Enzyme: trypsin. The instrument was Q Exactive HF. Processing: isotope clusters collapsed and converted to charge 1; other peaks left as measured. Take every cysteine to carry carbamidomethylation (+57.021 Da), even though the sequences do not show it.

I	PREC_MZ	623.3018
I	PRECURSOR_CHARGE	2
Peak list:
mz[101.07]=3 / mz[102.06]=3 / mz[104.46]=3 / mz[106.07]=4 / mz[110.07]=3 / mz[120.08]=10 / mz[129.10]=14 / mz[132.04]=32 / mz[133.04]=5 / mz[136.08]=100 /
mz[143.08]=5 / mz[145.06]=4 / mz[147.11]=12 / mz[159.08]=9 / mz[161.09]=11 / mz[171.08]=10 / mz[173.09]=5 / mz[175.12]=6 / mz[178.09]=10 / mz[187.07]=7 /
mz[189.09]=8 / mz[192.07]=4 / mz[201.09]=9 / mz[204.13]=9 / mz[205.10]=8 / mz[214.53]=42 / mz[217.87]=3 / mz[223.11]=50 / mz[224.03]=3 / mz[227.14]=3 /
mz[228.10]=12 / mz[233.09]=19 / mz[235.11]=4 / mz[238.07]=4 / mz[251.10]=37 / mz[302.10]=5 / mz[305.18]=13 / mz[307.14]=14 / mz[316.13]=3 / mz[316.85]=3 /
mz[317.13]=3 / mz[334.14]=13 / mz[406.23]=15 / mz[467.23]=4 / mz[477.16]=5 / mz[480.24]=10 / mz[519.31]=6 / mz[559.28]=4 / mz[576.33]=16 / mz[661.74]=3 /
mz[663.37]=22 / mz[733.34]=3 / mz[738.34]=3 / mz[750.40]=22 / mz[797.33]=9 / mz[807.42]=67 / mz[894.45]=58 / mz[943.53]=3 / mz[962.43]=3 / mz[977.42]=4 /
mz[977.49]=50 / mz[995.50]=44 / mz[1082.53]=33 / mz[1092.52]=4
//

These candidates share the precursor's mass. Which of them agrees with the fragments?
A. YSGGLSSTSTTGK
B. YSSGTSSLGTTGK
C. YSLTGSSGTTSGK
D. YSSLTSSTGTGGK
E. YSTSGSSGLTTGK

E: YSTSGSSGLTTGK.

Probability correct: 99%
Assignments: 136.08 is imm Y; 807.42 is y9; 894.45 is y10; 977.49 is y11-H2O; 223.11 is a2; 995.50 is y11; 251.10 is b2; 1082.53 is y12; 750.40 is y8; 663.37 is y7; 233.09 is b2-H2O; 576.33 is y6; 406.23 is y4; 129.10 is y1-H2O; 305.18 is y3; 334.14 is b3-H2O; 147.11 is y1; 161.09 is int(ST-CO); 171.08 is int(ST-H2O); 159.08 is int(TG); 204.13 is y2; 189.09 is int(ST); 519.31 is y5; 145.06 is int(SG)